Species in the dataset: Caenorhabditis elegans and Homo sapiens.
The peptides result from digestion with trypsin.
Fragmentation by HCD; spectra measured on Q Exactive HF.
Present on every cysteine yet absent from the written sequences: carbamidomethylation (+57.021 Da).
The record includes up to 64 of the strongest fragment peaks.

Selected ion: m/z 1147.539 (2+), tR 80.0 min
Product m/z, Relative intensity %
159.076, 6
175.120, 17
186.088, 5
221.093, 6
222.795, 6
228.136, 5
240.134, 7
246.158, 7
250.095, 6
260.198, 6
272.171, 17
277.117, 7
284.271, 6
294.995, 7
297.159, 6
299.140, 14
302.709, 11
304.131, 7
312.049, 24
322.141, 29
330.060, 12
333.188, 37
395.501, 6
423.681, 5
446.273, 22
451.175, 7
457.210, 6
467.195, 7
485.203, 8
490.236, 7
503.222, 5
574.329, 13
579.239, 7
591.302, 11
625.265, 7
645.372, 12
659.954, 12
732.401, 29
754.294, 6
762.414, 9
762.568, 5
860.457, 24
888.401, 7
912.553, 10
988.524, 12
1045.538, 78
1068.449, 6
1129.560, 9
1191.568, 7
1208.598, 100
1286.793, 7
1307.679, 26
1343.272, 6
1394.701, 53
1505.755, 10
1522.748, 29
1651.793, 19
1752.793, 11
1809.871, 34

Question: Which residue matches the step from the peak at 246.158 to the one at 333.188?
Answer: The separation is 87.030, consistent with serine (S) at residue mass 87.032.

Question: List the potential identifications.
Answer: SAYYGTEQSVYGQQSAQISAR (prob. 0.99)

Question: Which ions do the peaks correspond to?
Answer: 175.120 y1 | 246.158 y2 | 333.188 y3 | 446.273 y4 | 574.329 y5 | 645.372 y6 | 732.401 y7 | 860.457 y8 | 988.524 y9 | 1045.538 y10 | 1208.598 y11 | 1307.679 y12 | 1394.701 y13 | 1522.748 y14 | 1651.793 y15 | 1809.871 y17 | 159.076 b2 | 322.141 b3 | 485.203 b4 | 1191.568 y11-NH3 | 1505.755 y14-NH3 | 304.131 b3-H2O | 467.195 b4-H2O | 625.265 b6-H2O | 754.294 b7-H2O | 1068.449 b10-H2O | 457.210 a4 | 186.088 int(GQ) | 221.093 int(YG)

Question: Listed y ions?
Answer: y1, y2, y3, y4, y5, y6, y7, y8, y9, y10, y11, y12, y13, y14, y15 and y17.

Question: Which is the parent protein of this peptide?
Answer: Chitin-binding domain protein cbd-1 (cbd-1, O45599, Caenorhabditis elegans), residues 541 to 561.

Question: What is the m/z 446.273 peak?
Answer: m/z 446.273 is assigned as y4, that is, the last 4 residues (ISAR), charge 1+.